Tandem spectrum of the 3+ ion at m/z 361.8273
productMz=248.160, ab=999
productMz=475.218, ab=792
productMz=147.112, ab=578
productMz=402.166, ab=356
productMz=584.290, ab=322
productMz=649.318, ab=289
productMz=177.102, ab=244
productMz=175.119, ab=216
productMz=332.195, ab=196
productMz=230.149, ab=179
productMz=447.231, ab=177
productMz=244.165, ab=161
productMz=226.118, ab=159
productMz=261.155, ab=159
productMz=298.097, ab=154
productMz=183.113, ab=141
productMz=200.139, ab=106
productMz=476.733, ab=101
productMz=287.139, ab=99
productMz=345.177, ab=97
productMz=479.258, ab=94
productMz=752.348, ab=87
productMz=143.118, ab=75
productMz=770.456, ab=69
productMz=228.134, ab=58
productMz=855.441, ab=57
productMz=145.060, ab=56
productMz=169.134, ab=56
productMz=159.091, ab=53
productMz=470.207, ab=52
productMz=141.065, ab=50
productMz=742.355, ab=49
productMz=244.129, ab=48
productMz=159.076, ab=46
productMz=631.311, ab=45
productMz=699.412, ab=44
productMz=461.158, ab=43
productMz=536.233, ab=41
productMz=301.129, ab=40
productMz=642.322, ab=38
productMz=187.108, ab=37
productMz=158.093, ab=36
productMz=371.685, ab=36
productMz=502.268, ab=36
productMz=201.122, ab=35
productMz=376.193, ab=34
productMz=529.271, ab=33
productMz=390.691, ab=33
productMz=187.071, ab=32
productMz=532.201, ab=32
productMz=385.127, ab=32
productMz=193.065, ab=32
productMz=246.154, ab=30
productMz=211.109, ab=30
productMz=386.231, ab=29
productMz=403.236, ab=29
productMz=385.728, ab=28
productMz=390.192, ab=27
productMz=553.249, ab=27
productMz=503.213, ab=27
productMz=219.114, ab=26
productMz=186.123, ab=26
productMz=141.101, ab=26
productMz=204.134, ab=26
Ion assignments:
mz,ion
147.112,y1+
332.195,y3+
261.155,y2+
479.258,y4+
145.060,b2+
470.207,y7++
244.129,y2-NH3+
642.322,y5+
390.192,y6++
Leading candidate: GSC(+57.02)HYFANK
Reliability: high
Modifications: carbamidomethylation on C3 | Calculated monoisotopic mass: 1082.4604 Da | Precursor mass error: -0.3 ppm | Explained intensity: 17% | Backbone bonds with an ion: 7 of 8 | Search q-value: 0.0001 | Taxon: Caenorhabditis elegans | Measured neutral mass: 1082.460 Da

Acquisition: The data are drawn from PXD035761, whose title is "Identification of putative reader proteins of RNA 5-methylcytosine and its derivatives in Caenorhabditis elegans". Species: Caenorhabditis elegans. Sample conditions: material: whole worm lysate, RNA bait pulldown; time: gravid adult; medium: NGM plates with E. coli HB101. The enzyme used for digestion was trypsin. Spectrometer: Q Exactive. Charge deconvolution was applied to those fragments whose charge was readable.